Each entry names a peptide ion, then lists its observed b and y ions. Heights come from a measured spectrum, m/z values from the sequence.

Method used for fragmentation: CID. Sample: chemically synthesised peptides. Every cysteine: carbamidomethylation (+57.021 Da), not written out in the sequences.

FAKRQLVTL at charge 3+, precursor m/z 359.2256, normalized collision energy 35
132.102	70	y(1)+
233.150	40	y(2)+
316.187	30	b(5)++
347.208	50	b(3)+
422.264	110	b(7)++
464.801	60	y(8)++
472.787	999	b(8)++

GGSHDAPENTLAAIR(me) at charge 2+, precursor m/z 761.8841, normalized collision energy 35
302.219	20	y(2)+
311.633	30	b(7)++
339.141	40	b(4)+
373.256	30	y(3)+
386.737	10	y(7)++
433.175	20	b(9)++
444.293	30	y(4)+
451.259	20	y(8)++
454.168	140	b(5)+
483.699	20	b(10)++
525.205	400	b(6)+
535.304	20	y(10)++
540.241	20	b(11)++
557.377	40	y(5)+
592.817	20	y(11)++
611.278	20	b(13)++
622.258	30	b(7)+
658.425	70	y(6)+
661.347	220	y(12)++
667.820	70	b(14)++
704.863	80	y(13)++
733.373	120	y(14)++
751.301	20	b(8)+
772.468	60	y(7)+
865.344	30	b(9)+
901.510	30	y(8)+
966.391	20	b(10)+
998.563	999	y(9)+
1069.600	330	y(10)+
1079.475	30	b(11)+
1150.512	30	b(12)+
1184.627	210	y(11)+
1221.549	30	b(13)+
1334.634	60	b(14)+

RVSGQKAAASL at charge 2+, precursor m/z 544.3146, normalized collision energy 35
219.134	170	y(2)+
256.177	80	b(2)+
290.171	70	y(3)+
328.696	30	b(6)++
343.209	220	b(3)+
344.703	20	y(7)++
361.208	40	y(4)+
364.214	250	b(7)++
399.733	370	b(8)++
400.230	20	b(4)+
432.245	110	y(5)+
435.251	619	b(9)++
466.264	450	y(10)++
478.767	300	b(10)++
528.289	999	b(5)+
560.340	80	y(6)+
656.384	470	b(6)+
727.421	470	b(7)+
745.420	30	y(8)+
798.458	270	b(8)+
869.495	90	b(9)+

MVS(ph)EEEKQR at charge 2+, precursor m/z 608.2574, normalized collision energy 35
175.119	50	y(1)+
231.116	200	b(2)+
303.178	230	y(2)+
345.182	30	y(5)++
398.115	150	b(3)+
409.704	90	y(6)++
431.272	440	y(3)+
493.203	999	y(7)++
527.157	30	b(4)+
542.737	100	y(8)++
656.200	70	b(5)+
689.358	260	y(5)+
785.242	130	b(6)+
818.400	430	y(6)+
913.337	30	b(7)+
985.399	160	y(7)+
1041.396	50	b(8)+
1084.467	10	y(8)+

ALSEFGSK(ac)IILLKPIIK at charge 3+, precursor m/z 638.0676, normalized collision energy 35
185.128	10	b(2)+
272.160	10	b(3)+
356.260	10	y(6)++
401.203	10	b(4)+
412.802	20	y(7)++
469.344	20	y(8)++
470.334	20	y(4)+
525.886	50	y(9)++
548.271	50	b(5)+
598.429	20	y(5)+
605.293	20	b(6)+
610.939	20	y(10)++
654.455	20	y(11)++
682.966	250	y(12)++
711.513	10	y(6)+
756.500	210	y(13)++
821.021	110	y(14)++
827.003	10	b(15)++
864.537	999	y(15)++

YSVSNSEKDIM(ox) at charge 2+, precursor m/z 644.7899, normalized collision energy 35
251.103	90	b(2)+
279.137	110	y(2)+
350.171	30	b(3)+
394.164	40	y(3)+
426.692	20	y(7)++
437.203	70	b(4)+
470.208	40	y(8)++
505.725	60	b(9)++
519.742	250	y(9)++
522.259	150	y(4)+
551.246	70	b(5)+
562.267	90	b(10)++
563.258	70	y(10)++
651.302	110	y(5)+
738.334	440	y(6)+
767.321	40	b(7)+
852.377	400	y(7)+
895.416	60	b(8)+
939.409	949	y(8)+
1010.443	230	b(9)+
1038.477	240	y(9)+
1123.527	999	b(10)+
1125.509	80	y(10)+

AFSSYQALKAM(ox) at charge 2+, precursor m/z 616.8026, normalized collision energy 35
219.113	80	b(2)+
237.090	300	y(2)+
275.157	20	y(5)++
306.145	70	b(3)+
339.186	40	y(6)++
365.185	999	y(3)+
393.177	50	b(4)+
420.718	20	y(7)++
464.234	40	y(8)++
478.269	529	y(4)+
498.761	150	b(9)++
507.750	340	y(9)++
534.280	160	b(10)++
549.307	549	y(5)+
556.240	230	b(5)+
581.284	180	y(10)++
677.365	519	y(6)+
684.299	250	b(6)+
755.336	230	b(7)+
840.428	360	y(7)+
868.420	839	b(8)+
927.460	170	y(8)+
996.515	430	b(9)+
1014.492	280	y(9)+
1067.552	360	b(10)+

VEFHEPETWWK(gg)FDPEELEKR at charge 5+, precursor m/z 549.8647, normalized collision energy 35
175.119	10	y(1)+
229.118	150	b(2)+
257.126	10	b(4)++
273.174	20	y(4)++
300.831	30	y(7)+++
303.214	80	y(2)+
321.648	70	b(5)++
337.695	100	y(5)++
339.173	10	y(8)+++
432.257	40	y(3)+
434.695	40	b(7)++
450.743	999	y(7)++
468.909	230	y(10)+++
485.219	50	b(8)++
508.256	160	y(8)++
513.246	70	b(4)+
528.581	140	b(11)+++
530.935	370	y(11)+++
578.259	50	b(9)++
581.791	979	y(9)++
592.962	180	y(12)+++
615.946	150	b(13)+++
626.644	130	y(13)+++
642.288	70	b(5)+
648.297	50	b(14)+++
669.658	30	y(14)+++
671.299	140	b(10)++
674.383	50	y(5)+
691.311	50	b(15)+++
702.009	420	y(15)+++
702.859	350	y(10)++
734.325	20	b(16)+++
739.341	120	b(6)+
745.023	40	y(16)+++
772.020	10	b(17)+++
790.710	40	y(17)+++
792.367	50	b(11)++
795.899	140	y(11)++
865.902	30	b(12)++
868.384	30	b(7)+
888.939	30	y(12)++
900.479	30	y(7)+
923.415	40	b(13)++
969.431	30	b(8)+
1155.510	40	b(9)+
1157.526	10	b(17)++

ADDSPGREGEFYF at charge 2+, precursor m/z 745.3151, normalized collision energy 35
329.150	110	y(2)+
389.130	40	b(4)+
476.218	40	y(3)+
486.183	20	b(5)+
507.710	20	b(10)++
543.205	20	b(6)+
551.254	100	y(9)++
581.244	170	b(11)++
594.770	60	y(10)++
605.261	20	y(4)+
652.283	50	y(11)++
662.776	999	b(12)++
699.306	90	b(7)+
709.797	100	y(12)++
791.325	40	y(6)+
828.348	70	b(8)+
885.370	40	b(9)+
947.426	20	y(7)+
1004.447	30	y(8)+
1014.412	220	b(10)+
1101.500	170	y(9)+
1161.481	290	b(11)+
1188.532	20	y(10)+
1324.544	30	b(12)+

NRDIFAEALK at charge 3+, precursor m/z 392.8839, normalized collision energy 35
147.113	80	y(1)+
230.642	30	y(4)++
250.135	60	b(4)++
260.197	60	y(2)+
266.160	290	y(5)++
271.151	20	b(2)+
323.669	450	b(5)++
331.234	160	y(3)+
339.695	490	y(6)++
359.188	420	b(6)++
386.178	120	b(3)+
423.709	110	b(7)++
459.227	100	b(8)++
460.277	350	y(4)+
499.262	669	b(4)+
515.769	60	b(9)++
531.314	999	y(5)+
531.801	310	y(9)++
646.331	150	b(5)+
678.382	210	y(6)+
717.368	30	b(6)+

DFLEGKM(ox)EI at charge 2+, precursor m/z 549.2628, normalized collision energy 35
261.145	60	y(2)+
263.103	539	b(2)+
376.187	460	b(3)+
408.180	60	y(3)+
418.215	549	y(7)++
419.194	50	b(7)++
483.715	699	b(8)++
491.749	60	y(8)++
505.229	599	b(4)+
536.275	130	y(4)+
562.251	30	b(5)+
593.296	999	y(5)+
690.346	100	b(6)+
722.339	909	y(6)+
835.423	669	y(7)+
837.381	280	b(7)+
966.424	729	b(8)+

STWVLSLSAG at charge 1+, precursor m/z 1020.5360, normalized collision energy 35
547.309	83	y(6)+
587.319	166	b(5)+
646.377	83	y(7)+
674.351	208	b(6)+
787.435	708	b(7)+
832.456	125	y(8)+
874.467	624	b(8)+
945.504	999	b(9)+